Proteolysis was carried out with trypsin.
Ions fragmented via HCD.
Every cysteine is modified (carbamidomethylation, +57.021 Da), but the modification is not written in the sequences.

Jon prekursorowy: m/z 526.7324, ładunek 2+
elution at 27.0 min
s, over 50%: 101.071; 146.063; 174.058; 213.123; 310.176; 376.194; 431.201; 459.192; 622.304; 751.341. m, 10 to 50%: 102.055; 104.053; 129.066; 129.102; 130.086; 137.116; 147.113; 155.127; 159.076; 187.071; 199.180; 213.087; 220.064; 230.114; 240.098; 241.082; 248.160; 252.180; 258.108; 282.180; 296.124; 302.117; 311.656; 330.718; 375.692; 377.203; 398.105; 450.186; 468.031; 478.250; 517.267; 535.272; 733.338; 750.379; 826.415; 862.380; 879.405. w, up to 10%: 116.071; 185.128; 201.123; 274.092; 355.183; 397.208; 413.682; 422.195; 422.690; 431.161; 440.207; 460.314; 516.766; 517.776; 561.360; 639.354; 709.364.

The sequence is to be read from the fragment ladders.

Converting the precursor at m/z 526.7324 (2+) to neutral mass gives 1051.450 Da.

y ladder from the C-terminus, baseline water + proton = 19.018:
y1 147.113: +128.095 = K
y2 248.160: +101.047 = T
y3 377.203: +129.043 = E
y4 478.250: +101.047 = T
y5 535.272: +57.022 = G
y6 622.304: +87.032 = S
y7 751.341: +129.037 = E
y8 879.405: +128.064 = Q
From the end of the y ladder to the whole peptide (MH+): 173.05 = M with the terminal +42.01

b ladder as read from the N-terminus, with a proton (1.007) as the base:
b1 174.058: +173.051 = M with the terminal +42.01
b2 302.117: +128.059 = Q
b3 431.161: +129.044 = E

The matching sequence is (ac)-MQESGTETK, which has a calculated mass of 1051.449 Da.

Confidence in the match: almost certain, 99%
Annotation: 147.113 -> y(1); 248.160 -> y(2); 377.203 -> y(3); 478.250 -> y(4); 535.272 -> y(5); 622.304 -> y(6); 311.656 -> y(6)++; 751.341 -> y(7); 879.405 -> y(8); 440.207 -> y(8)++; 174.058 -> b(1); 302.117 -> b(2); 431.161 -> b(3); 129.102 -> y(1)-H2O; 130.086 -> y(1)-NH3; 733.338 -> y(7)-H2O; 862.380 -> y(8)-NH3; 431.201 -> y(8)-H2O++; 146.063 -> a(1); 159.076 -> internal-GT; 230.114 -> internal-QE-CO; 240.098 -> internal-QE-H2O; 258.108 -> internal-QE; 101.071 -> immonium Q; 102.055 -> immonium E; 104.053 -> immonium M